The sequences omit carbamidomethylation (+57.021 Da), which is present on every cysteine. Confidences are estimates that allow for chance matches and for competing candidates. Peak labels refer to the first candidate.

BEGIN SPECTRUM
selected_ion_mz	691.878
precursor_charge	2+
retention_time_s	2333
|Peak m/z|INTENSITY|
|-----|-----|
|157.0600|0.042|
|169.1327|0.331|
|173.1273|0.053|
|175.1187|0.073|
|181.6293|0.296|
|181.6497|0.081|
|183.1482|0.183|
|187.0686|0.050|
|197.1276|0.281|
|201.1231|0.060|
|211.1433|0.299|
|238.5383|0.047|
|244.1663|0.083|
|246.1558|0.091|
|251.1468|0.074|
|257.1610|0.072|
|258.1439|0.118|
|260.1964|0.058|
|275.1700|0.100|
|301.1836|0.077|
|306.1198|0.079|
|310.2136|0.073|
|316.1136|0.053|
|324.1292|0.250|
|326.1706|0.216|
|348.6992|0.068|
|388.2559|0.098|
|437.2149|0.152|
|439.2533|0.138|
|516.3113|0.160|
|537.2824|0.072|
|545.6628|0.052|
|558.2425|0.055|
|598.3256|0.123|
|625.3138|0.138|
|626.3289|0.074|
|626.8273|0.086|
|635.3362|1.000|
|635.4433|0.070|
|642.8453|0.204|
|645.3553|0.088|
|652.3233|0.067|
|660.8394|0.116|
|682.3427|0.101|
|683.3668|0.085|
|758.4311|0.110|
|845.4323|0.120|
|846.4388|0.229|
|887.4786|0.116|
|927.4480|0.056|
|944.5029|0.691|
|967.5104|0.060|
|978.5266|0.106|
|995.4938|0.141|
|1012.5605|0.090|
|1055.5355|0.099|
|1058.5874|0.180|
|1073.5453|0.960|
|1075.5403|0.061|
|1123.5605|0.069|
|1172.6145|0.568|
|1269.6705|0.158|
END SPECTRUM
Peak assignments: y2 +QK (275.17), y3 +L (388.26), y4 +Q (516.31), y5 +E (645.36), y6 +L (758.43), y7 +E (887.48), y8 +G (944.50), y9 +E (1073.55), y9++ (537.28), y10 +V (1172.61), y11 +P (1269.67), y11++ (635.34), b2 +IP (211.14), b3 +V (310.21), b4 +E (439.25), b6 +GE (625.31), b9 +LEQ (995.49), y2-H2O (257.16), y2-NH3 (258.14), y9-H2O (1055.54), y11-H2O++ (626.33), y11-NH3++ (626.83), a2 (183.15), a9 (967.51), prec-NH3++ (683.37), internal PV-CO (169.13), internal PV (197.13), internal EGE (316.11), internal PVE (326.17)
Leading candidate: IPVEGELEQLQK (high)
Modifications: none
Monoisotopic mass: 1381.7453 Da
Matched intensity: 66%
Cleavages seen: 10 of 11
Observed mass: 1381.741 Da
Termini: one end was not made by the enzyme
Residues whose order the peaks leave open: Q11-K12

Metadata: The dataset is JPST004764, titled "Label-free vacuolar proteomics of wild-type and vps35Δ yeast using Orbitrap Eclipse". The sample is from Saccharomyces cerevisiae. Experimental condition: strain: BY4741; material: isolated vacuoles; genotype: vps35 deletion; time: stationary phase. Peptides were produced with trypsin as the protease. Acquisition details: instrument Orbitrap Eclipse, fragmentation HCD.